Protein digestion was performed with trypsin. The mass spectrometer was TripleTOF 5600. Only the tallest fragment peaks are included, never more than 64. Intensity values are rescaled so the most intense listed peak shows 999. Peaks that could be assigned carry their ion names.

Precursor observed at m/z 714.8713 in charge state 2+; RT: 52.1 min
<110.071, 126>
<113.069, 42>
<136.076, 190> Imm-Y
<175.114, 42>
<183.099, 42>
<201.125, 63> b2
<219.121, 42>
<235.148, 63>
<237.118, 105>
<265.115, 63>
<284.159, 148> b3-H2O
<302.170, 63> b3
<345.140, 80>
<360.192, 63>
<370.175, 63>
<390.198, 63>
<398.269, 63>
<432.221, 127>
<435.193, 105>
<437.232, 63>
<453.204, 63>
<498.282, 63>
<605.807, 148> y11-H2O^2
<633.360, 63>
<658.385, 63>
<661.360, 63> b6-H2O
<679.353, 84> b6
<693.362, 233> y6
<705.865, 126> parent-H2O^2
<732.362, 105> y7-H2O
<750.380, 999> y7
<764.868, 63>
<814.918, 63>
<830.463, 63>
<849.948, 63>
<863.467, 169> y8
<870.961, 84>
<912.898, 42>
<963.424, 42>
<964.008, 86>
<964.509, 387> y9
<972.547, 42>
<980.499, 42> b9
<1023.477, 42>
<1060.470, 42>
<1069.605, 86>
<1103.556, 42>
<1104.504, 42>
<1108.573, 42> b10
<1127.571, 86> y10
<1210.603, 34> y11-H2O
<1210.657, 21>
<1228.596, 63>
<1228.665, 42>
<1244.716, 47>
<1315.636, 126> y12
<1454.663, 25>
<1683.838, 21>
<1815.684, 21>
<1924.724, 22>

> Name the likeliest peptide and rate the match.
#1 ISTYTIGPFQSSK	99%

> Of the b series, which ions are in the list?
b2, b3, b6, b9 and b10.

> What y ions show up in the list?
y6, y7, y8, y9, y10 and y12.